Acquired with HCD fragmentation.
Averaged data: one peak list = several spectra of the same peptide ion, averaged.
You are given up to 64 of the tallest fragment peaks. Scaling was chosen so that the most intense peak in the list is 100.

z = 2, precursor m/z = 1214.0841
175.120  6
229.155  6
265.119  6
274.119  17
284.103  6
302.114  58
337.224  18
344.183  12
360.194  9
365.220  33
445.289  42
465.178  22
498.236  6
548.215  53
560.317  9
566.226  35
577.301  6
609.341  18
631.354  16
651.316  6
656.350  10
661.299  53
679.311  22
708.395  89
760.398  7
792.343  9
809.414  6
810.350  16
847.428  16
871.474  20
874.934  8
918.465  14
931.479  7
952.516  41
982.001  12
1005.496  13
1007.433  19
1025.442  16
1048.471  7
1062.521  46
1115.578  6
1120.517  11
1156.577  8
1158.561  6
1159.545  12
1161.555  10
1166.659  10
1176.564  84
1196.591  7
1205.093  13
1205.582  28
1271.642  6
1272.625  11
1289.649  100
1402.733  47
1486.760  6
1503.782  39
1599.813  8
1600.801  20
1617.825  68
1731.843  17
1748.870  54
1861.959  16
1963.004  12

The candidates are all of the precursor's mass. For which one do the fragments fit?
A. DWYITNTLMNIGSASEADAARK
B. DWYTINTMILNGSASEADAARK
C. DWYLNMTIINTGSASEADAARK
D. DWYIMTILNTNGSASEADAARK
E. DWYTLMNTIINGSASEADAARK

Answer: E, DWYTLMNTIINGSASEADAARK. The number of matched b and y ions is 17 for A, 23 for B, 14 for C, 17 for D and 27 for E.

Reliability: very high
Annotation: [(445.289, "y4+"), (560.317, "y5+"), (631.354, "y6+"), (760.398, "y7+"), (847.428, "y8+"), (918.465, "y9+"), (1005.496, "y10+"), (1062.521, "y11+"), (1176.564, "y12+"), (1289.649, "y13+"), (1402.733, "y14+"), (1503.782, "y15+"), (1617.825, "y16+"), (809.414, "y16++"), (1748.870, "y17+"), (874.934, "y17++"), (1861.959, "y18+"), (931.479, "y18++"), (1963.004, "y19+"), (982.001, "y19++"), (1156.577, "y21++"), (302.114, "b2+"), (465.178, "b3+"), (566.226, "b4+"), (679.311, "b5+"), (810.350, "b6+"), (1025.442, "b8+"), (1158.561, "y12-H2O+"), (1159.545, "y12-NH3+"), (1271.642, "y13-H2O+"), (1272.625, "y13-NH3+"), (1486.760, "y15-NH3+"), (1599.813, "y16-H2O+"), (1600.801, "y16-NH3+"), (1731.843, "y17-NH3+"), (284.103, "b2-H2O+"), (548.215, "b4-H2O+"), (661.299, "b5-H2O+"), (792.343, "b6-H2O+"), (1007.433, "b8-H2O+"), (1120.517, "b9-H2O+"), (274.119, "a2+"), (651.316, "a5+"), (1205.093, "parent-H2O++"), (1205.582, "parent-NH3++"), (265.119, "internal YT")]